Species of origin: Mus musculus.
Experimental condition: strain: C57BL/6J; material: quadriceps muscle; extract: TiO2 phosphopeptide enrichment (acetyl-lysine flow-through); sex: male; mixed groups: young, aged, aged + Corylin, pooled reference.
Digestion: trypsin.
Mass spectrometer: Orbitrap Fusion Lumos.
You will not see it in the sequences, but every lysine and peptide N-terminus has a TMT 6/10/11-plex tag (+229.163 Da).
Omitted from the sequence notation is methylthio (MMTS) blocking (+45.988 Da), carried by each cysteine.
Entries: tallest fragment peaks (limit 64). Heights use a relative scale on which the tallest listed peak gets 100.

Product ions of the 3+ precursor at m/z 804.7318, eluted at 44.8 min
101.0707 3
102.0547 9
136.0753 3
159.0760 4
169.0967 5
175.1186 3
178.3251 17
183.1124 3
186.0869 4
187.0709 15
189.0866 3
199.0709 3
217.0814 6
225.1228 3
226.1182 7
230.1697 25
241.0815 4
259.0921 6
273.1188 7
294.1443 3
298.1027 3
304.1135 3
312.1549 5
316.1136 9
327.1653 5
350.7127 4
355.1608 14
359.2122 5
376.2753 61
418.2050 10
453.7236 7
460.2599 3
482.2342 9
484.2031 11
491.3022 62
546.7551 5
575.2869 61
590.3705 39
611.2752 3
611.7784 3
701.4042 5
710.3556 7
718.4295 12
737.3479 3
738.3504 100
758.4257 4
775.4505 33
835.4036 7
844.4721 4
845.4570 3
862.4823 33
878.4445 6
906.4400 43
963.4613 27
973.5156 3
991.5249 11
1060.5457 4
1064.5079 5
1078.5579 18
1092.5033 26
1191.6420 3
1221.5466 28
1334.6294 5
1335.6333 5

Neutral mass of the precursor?
It is 2411.174 Da, since (m/z − 1.00728) × 3 gives that value.

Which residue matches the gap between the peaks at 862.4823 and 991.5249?
The spacing of 129.0426 matches glutamate (E), whose residue mass is 129.0426.

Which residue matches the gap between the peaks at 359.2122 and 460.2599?
With a residue mass of 101.0477, threonine (T) matches the gap of 101.0477.

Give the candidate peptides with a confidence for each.
#1 ETDYPAGEELSESGQVDK, probability 99%

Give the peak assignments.
738.3504 b(4), 491.3022 y(2), 376.2753 y(1), 575.2869 b(3), 906.4400 b(6), 590.3705 y(3), 862.4823 y(6), 775.4505 y(5), 1221.5466 b(9), 963.4613 b(7), 1092.5033 b(8), 230.1697 tag ion, 1078.5579 y(8), 187.0709 int(GE), 355.1608 int(PAGE), 718.4295 y(4), 991.5249 y(7), 484.2031 int(PAGEE), 102.0547 E immonium, 316.1136 int(GEE), 226.1182 int(PAG), 273.1188 int(SGQ), 835.4036 b(5), 710.3556 a(4), 217.0814 int(TD), 878.4445 a(6), 259.0921 int(EE), 701.4042 y(4)-NH3, 359.2122 b(1), 169.0967 int(PA), 1335.6333 b(10) iso1, 1334.6294 b(10), 1064.5079 a(8), 241.0815 int(EE-H2O), 186.0869 int(GQ), 844.4721 y(6)-H2O, 350.7127 y(4)-H2O++, 159.0760 int(GE-CO), 758.4257 y(5)-NH3, 1060.5457 y(8)-H2O, 199.0709 int(TD-H2O), 845.4570 y(6)-NH3, 460.2599 b(2), 1191.6420 y(9), 136.0753 Y immonium, 189.0866 int(TD-CO), 304.1135 int(SES), 298.1027 int(GEE-H2O), 973.5156 y(7)-H2O, 101.0707 Q immonium